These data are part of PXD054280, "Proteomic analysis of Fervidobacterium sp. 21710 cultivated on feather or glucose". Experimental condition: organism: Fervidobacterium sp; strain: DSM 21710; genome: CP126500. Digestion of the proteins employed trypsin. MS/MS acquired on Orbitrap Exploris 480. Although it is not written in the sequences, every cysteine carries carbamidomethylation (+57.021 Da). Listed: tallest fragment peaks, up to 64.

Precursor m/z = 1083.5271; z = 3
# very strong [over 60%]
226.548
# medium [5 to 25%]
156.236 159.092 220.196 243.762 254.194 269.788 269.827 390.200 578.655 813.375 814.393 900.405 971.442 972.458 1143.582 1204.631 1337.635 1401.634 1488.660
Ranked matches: {"KMIDTLFNGLAIEQWSPVSM(ox)ASPYYNEK": 0.90}
Modified residues: oxidation on M20 | Theoretical neutral mass: 3247.5570 Da | Matched intensity: 39% | Order not shown by the fragments: K1-A11, I12-W15, P17-M20, P23-Y25, N26-K28
Peak identities:
390.20	y3
813.38	y6
900.41	y7
971.44	y8
1401.63	y12
1488.66	y13
1204.63	b11
1337.64	y12-CH4SO
159.09	imm W